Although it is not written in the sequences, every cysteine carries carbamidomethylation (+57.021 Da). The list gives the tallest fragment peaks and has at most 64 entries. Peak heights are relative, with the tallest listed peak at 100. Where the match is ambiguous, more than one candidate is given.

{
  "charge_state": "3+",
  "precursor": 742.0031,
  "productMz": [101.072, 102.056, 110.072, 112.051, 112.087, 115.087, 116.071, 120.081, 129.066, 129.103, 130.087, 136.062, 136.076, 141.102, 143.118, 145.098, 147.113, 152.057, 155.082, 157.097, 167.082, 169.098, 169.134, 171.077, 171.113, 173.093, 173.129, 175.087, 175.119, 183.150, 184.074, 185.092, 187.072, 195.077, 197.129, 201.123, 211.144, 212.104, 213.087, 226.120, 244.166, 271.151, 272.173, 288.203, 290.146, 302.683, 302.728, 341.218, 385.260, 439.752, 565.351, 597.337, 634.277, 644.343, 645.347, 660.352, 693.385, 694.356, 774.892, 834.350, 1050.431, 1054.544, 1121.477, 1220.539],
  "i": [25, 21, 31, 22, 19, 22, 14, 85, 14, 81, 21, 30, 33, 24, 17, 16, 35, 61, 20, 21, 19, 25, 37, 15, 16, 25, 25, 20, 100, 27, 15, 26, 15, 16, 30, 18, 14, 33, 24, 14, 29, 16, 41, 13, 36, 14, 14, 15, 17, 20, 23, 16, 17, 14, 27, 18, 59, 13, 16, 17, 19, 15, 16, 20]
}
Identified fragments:
| m/z | ion |
|---|---|
| 175.119 | y1+ |
| 290.146 | y2+ |
| 101.072 | imm(Q) |
| 102.056 | imm(E) |
| 1220.539 | y12+ |
| 1050.431 | y10+ |
| 112.087 | imm(R-NH3) |
| 634.277 | y6+ |
| 1121.477 | y11+ |
| 271.151 | b2+ |
Putative peptide: RNS[Phospho]KQNPVVASEAESAADDR
How sure: strong
Alternatives: n/a
Theoretical neutral mass: 2222.9917 Da
Intensity explained: 18%
Bonds covered: 7 of 19
Source protein: Cytochrome b561 domain-containing protein (NCU15832, U9W8S9)
Residues: 392-411
Organism: Neurospora crassa
Measured neutral mass: 2222.987 Da
Stretches of unproven order: R1-N2, S3-V8, S11-E14, S15-D18

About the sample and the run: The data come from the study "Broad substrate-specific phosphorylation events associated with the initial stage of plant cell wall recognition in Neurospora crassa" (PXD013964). The biological material was derived from Neurospora crassa. For digestion, trypsin was used. The instrument used was Q Exactive.